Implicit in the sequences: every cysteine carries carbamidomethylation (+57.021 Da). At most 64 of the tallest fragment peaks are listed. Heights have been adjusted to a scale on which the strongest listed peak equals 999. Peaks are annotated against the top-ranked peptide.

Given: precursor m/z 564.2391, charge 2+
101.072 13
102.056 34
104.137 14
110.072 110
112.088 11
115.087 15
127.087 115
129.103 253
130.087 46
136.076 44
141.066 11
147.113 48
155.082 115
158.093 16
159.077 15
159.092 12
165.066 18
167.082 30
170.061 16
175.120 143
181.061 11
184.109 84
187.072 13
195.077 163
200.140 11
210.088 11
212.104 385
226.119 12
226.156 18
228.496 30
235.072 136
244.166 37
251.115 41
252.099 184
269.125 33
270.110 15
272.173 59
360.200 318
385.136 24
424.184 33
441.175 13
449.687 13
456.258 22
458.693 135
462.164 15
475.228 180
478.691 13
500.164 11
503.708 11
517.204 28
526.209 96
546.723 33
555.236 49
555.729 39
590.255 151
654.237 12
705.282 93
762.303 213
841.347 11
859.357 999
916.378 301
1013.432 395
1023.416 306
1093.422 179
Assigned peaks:
859.357	y8
1013.432	y10
212.104	b2
360.200	y3
916.378	y9
762.303	y7
252.099	b3-NH3
475.228	y4
195.077	b2-NH3
590.255	y5
175.120	y1
458.693	y9^2+
155.082	PG internal
127.087	PG-CO internal
705.282	y6
184.109	a2
555.236	precursor-H2O^2+
251.115	b3-H2O
555.729	precursor-NH3^2+
269.125	b3
424.184	PGPGD internal
385.136	PGDD internal
158.093	y1-NH3
270.110	PGD internal
449.687	y9-H2O^2+
101.072	immonium Q
841.347	y8-H2O
500.164	PGDDD internal
112.088	immonium R-NH3
Candidate: NPGPGDDDGQR
Match probability: 99%
Calculated monoisotopic mass: 1126.4639 Da | Precursor mass error: -0.2 ppm | Bond coverage: 9 of 10 | Protein match: Tumor suppressor ARF (Cdkn2a, Q64364) | Residues: 60-70 | Species: Mus musculus | Precursor neutral mass: 1126.464 Da

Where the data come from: The material is from Mus musculus. For digestion, trypsin was used. Recorded on Q Exactive HF. Note that fragments of known charge are reported as if singly charged.